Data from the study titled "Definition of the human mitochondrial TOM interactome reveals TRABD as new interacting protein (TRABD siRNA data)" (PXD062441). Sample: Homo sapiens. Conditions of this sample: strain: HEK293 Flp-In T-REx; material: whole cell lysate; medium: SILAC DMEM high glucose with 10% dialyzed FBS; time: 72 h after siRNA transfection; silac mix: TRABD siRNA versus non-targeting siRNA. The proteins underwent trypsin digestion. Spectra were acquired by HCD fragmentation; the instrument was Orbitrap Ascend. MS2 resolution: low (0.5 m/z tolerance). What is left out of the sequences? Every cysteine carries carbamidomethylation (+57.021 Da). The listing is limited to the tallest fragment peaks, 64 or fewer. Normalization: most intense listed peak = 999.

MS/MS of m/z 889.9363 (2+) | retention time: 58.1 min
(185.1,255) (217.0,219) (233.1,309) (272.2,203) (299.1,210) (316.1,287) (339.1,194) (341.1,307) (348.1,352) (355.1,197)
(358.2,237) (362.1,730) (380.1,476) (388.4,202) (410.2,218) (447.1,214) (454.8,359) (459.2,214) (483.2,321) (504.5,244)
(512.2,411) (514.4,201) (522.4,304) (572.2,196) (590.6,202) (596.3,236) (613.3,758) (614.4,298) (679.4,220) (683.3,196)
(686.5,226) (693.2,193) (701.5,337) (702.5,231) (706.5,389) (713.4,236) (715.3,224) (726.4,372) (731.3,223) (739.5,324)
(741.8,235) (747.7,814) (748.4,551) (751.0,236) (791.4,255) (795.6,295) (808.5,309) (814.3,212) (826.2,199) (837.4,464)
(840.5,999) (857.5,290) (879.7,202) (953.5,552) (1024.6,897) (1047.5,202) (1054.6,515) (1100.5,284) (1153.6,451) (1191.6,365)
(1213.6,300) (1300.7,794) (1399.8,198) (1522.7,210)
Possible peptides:
  YSEVFEAINITNNEK[Label:13C(6)15N(2)]	0.99
Modified residues: a heavy SILAC label on K15
Formula: C72[13C]6H119N17[15N]2O28
Theoretical neutral mass: 1777.8614 Da
Precursor error: -1.9 ppm
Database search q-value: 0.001
Fragment ions:
233.1: b2-H2O
362.1: b3-H2O
380.1: b3
512.2: y4
596.3: y5-NH3
613.3: y5
614.4: y5 13C
726.4: y6
808.5: y14^2+
826.2: b7
840.5: y7
953.5: y8
1024.6: y9
1153.6: y10
1300.7: y11
1399.8: y12